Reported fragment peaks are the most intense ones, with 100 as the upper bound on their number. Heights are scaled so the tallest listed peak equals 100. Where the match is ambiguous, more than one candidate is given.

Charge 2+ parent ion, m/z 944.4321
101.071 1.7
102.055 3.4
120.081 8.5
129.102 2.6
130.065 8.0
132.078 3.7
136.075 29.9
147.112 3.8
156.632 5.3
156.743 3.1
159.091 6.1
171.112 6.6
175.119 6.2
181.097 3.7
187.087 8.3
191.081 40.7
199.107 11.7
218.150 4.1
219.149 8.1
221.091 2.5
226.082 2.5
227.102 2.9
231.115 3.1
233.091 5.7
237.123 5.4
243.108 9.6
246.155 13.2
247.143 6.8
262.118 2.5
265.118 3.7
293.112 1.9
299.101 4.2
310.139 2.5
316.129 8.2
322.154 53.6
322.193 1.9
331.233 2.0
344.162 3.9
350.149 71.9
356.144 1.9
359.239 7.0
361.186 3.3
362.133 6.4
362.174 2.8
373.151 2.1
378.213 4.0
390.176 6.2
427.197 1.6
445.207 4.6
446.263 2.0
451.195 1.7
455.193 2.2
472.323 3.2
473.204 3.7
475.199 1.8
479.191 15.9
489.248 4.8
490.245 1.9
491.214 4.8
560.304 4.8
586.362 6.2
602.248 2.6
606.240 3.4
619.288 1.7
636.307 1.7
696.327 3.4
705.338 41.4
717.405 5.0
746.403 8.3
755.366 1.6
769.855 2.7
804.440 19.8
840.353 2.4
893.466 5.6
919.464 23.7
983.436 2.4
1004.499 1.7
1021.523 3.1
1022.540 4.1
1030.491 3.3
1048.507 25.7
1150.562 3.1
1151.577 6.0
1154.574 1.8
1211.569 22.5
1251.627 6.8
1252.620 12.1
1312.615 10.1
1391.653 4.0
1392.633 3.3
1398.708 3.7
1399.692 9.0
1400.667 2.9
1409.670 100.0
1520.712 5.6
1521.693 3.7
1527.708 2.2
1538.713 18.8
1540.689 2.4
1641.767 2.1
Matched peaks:
175.12 y1 +R
246.16 y2 +A
359.24 y3 +I
472.32 y4 +L
586.36 y5 +N
717.41 y6 +M
804.44 y7 +S
919.46 y8 +D
1048.51 y9 +E
1211.57 y10 +Y
1312.62 y11 +T
1409.67 y12 +P
705.34 y12^2
1538.71 y13 +E
769.86 y13^2
350.15 b2 +YW
479.19 b3 +E
840.35 b6 +PTY
1030.49 y9-18
1391.65 y12-18
1392.63 y12-17
696.33 y12-18^2
1520.71 y13-18
1521.69 y13-17
322.15 a2
451.20 a3
171.11 internal PT-28
181.10 internal PT-18
199.11 internal PT
227.10 internal EP
237.12 internal TY-28
265.12 internal TY
293.11 internal YE
316.13 internal WE
491.21 internal EPTY
606.24 internal PTYED
102.06 immonium E
136.08 immonium Y
159.09 immonium W
Likeliest peptide: YWEPTYEDSMNLIAR, probability 99%
Modified residues: none
Elemental formula: C85H122N20O27S
Matched intensity: 67%
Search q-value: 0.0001
Measured neutral mass: 1886.850 Da
Apparently also in the isolation window: VFNQFTEQFSVNDLAK, charge 2, m/z 943.97; its peaks: y1 147.11, y2 218.15, b2 247.14, y3 331.23, b3 361.19, y4 446.26, y5 560.30, y7 746.40, y8 893.47, y9 1021.52

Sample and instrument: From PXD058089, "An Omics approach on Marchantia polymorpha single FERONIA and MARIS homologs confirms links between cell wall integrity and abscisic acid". organism=Marchantia polymorpha. Sample details: run type: fraction series; material: thallus with rhizoids; pooled conditions: Tak-1, Tak-2, Mpfer-1, Mpmri-1; extract: strong cation exchange fractionation; fraction: SCX fraction 7. The sample was digested using trypsin. Instrument: Q Exactive Plus, HCD.